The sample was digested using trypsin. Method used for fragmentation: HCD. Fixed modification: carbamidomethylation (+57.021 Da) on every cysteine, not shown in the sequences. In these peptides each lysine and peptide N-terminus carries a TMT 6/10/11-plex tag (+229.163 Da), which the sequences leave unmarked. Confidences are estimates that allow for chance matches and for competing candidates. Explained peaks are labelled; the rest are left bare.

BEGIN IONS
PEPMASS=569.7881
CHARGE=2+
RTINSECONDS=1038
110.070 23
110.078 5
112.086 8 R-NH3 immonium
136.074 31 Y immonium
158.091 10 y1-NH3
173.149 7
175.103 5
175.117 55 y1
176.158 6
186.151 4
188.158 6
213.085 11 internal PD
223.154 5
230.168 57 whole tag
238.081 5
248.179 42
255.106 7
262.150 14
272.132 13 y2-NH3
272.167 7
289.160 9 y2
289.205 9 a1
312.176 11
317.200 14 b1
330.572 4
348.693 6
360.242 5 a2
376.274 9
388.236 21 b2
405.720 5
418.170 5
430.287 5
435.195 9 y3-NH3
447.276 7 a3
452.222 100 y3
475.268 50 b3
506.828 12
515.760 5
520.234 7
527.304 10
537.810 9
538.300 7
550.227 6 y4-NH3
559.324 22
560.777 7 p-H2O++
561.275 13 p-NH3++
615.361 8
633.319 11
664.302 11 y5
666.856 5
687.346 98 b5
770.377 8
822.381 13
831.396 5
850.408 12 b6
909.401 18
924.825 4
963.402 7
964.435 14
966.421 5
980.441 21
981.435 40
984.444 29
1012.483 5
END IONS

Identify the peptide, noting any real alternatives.
SASPDYNR [almost certain, 99%]

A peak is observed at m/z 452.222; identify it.
The ion y3 gives the peak at m/z 452.222; it corresponds to the last 3 residues (YNR), charge 1+.